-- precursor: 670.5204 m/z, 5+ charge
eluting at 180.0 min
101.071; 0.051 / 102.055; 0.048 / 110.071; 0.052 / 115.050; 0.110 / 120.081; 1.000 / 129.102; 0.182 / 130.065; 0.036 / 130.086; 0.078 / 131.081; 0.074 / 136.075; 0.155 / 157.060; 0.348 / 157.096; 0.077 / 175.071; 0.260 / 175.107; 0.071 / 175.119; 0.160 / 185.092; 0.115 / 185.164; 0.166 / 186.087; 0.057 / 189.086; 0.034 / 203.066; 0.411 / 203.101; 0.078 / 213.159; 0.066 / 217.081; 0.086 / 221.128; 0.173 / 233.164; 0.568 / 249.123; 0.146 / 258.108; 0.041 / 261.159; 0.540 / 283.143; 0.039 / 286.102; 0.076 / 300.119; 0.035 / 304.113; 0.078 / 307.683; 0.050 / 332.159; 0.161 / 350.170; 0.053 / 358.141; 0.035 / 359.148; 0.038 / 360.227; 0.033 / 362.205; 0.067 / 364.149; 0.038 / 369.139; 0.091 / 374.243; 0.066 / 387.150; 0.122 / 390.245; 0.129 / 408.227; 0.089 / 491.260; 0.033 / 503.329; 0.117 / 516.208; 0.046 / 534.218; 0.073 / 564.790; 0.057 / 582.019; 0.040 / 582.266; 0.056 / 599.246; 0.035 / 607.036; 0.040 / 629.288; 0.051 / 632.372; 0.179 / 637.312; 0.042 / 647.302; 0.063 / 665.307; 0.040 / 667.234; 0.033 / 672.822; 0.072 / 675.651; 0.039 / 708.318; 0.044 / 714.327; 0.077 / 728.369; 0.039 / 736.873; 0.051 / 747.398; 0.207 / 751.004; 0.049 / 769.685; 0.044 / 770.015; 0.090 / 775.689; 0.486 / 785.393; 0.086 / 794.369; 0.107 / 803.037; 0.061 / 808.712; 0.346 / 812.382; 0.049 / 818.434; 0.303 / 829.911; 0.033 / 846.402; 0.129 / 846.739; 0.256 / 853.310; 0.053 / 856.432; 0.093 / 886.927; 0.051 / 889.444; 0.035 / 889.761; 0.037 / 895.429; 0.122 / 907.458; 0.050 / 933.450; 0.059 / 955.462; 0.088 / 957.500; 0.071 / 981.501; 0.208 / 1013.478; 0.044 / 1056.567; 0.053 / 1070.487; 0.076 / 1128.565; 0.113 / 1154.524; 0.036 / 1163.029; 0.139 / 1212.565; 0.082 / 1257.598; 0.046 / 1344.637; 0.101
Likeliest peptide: SDTTFLFLVGQDDHNWKSEFYADEISKR
Match probability: 0.99
Other possibilities: none
Modifications: none
Calculated mass: 3347.5735 Da
Precursor mass error: -2.3 ppm
Backbone bonds with an ion: 22 of 27
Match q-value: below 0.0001
Neutral mass: 3347.566 Da
Fragment annotation: 120.08 -> F immonium; 233.16 -> FL-CO internal; 261.16 -> FL internal; 775.69 -> y19+++; 203.07 -> b2; 808.71 -> y20+++; 818.43 -> y7; 175.07 -> a2; 846.74 -> y21+++ M+1; 981.50 -> y8; 747.40 -> y6; 129.10 -> VG-CO internal; 632.37 -> y5; 221.13 -> TF-CO internal; 185.16 -> LV-CO internal; 332.16 -> TTF-H2O internal; 175.12 -> y1; 136.08 -> Y immonium; 249.12 -> TF internal; 1163.03 -> y19++; 846.40 -> y21+++; 390.25 -> y3; 387.15 -> b4-H2O; 895.43 -> y22+++; 503.33 -> y4; 185.09 -> TT-H2O internal; 1128.57 -> y9; 794.37 -> b7-H2O; 1344.64 -> y11; 408.23 -> FLF internal; 955.46 -> y15++; 217.08 -> DT internal; 1212.57 -> y20++; 203.10 -> TT internal; 304.11 -> b3; 157.10 -> VG internal; 1070.49 -> y17++; 286.10 -> b3-H2O; 534.22 -> b5-H2O; 672.82 -> y11++; 175.11 -> TT-CO internal; 362.21 -> TFL internal; 374.24 -> LFL internal; 213.16 -> LV internal; 647.30 -> b6-H2O; 186.09 -> GQ internal; 564.79 -> y9++; 350.17 -> TTF internal; 110.07 -> H immonium; 736.87 -> y12++; 886.93 -> y14++; 101.07 -> Q immonium; 907.46 -> b8-H2O; 307.68 -> y5-H2O++; 812.38 -> b7; 102.06 -> E immonium; 1257.60 -> y10; 637.31 -> y15+++; 665.31 -> b6; 675.65 -> y16+++; 364.15 -> SEF internal; 1154.52 -> y19-NH3++; 189.09 -> DT-CO internal; 360.23 -> FLV internal; 829.91 -> y13++

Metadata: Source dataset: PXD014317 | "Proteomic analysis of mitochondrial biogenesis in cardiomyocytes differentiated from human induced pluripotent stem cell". Species in the dataset: Homo sapiens and Mus musculus. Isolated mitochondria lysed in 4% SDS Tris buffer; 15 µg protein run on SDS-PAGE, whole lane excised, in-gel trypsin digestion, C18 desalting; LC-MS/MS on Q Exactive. Recorded for this sample: material: heart; time: adult (90 days); extract: mitochondria-enriched protein extract. Proteins were digested with trypsin. The instrument was Q Exactive.